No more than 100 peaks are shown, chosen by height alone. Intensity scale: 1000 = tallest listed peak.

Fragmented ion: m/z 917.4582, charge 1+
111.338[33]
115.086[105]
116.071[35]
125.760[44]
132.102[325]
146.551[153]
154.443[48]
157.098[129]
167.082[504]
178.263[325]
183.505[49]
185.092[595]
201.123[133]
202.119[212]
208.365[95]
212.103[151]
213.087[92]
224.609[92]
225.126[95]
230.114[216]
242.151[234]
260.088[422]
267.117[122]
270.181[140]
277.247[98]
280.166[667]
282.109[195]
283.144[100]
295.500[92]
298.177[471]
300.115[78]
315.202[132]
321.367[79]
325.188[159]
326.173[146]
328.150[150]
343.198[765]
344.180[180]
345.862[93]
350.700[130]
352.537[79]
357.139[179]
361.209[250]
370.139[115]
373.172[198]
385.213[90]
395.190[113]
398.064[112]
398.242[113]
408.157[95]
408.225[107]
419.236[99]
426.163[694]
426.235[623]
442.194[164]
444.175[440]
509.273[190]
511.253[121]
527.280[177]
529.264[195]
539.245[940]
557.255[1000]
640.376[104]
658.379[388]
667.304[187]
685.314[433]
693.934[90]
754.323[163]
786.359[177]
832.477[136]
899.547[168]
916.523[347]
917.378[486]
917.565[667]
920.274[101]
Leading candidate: SGDPSIQTL
Probability: 99%
Close rivals: none
Modified residues: none
Elemental formula: C38H64N10O16
Error: +0.8 ppm
Explained intensity: 48%
Cleavages seen: 6 of 8
Precursor neutral mass: 916.451 Da
Order taken from the database: S1-D3
What each peak is: 132.102: y1; 260.088: b3; 280.166: internal PSI-H2O; 298.177: internal PSI; 343.198: y3-H2O; 357.139: b4; 361.209: y3; 426.163: b5-H2O; 426.235: internal PSIQ; 444.175: b5; 527.280: internal PSIQT; 529.264: a6; 539.245: b6-H2O; 557.255: b6; 640.376: y6-H2O; 658.379: y6; 667.304: b7-H2O; 685.314: b7; 786.359: b8

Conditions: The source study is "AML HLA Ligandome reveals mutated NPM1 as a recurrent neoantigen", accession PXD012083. Biological source: Homo sapiens. Sample conditions: clinical group: acute myeloid leukemia; extract: HLA-bound peptides (immunoprecipitation). No protease digestion was performed before the peptides were measured. The technique used to fragment the peptides was HCD.